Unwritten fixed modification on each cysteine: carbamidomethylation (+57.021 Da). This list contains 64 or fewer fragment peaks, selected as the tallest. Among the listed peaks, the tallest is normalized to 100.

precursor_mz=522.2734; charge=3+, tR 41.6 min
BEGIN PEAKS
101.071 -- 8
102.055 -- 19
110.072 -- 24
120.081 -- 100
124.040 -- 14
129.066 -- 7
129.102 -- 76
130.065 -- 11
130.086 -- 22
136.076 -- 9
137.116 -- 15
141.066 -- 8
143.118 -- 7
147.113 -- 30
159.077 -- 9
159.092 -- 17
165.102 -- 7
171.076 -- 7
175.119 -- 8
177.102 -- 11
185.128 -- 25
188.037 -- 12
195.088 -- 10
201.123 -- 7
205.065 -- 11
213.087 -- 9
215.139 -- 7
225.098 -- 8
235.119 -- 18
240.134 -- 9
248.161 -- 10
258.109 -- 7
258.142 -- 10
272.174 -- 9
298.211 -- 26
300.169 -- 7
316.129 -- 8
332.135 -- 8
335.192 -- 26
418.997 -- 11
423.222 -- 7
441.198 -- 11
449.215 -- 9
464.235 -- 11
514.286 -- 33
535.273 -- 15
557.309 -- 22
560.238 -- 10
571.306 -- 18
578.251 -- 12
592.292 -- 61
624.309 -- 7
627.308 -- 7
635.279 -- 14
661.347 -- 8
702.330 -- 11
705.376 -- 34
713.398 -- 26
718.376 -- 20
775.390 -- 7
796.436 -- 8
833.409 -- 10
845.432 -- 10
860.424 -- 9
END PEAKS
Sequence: KEWLVGM(ox)LGAESTK - 0.99
Modified residues: oxidation on M7; Share of listed intensity explained: 41%; Cleavages seen: 10 of 13; Organism: Homo sapiens; Residues whose order the peaks leave open: K1-E2, W3-L4, V5-G6
Peak identities: 129.10 y1-H2O | 592.29 y6 | 705.38 y7 | 147.11 y1 | 713.40 b6 | 335.19 y3 | 557.31 b4 | 130.09 y1-NH3 | 102.06 E immonium | 159.09 y3-H2O++ | 535.27 y5 | 464.24 y4 | 248.16 y2 | 845.43 y9-CH4SO | 258.14 b2 | 240.13 b2-H2O | 860.42 b7 | 796.44 b7-CH4SO | 258.11 internal GAE

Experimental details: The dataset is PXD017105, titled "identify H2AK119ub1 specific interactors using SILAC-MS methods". The sample material stems from Homo sapiens. Cleavage enzyme: trypsin. Acquisition: HCD on Q Exactive.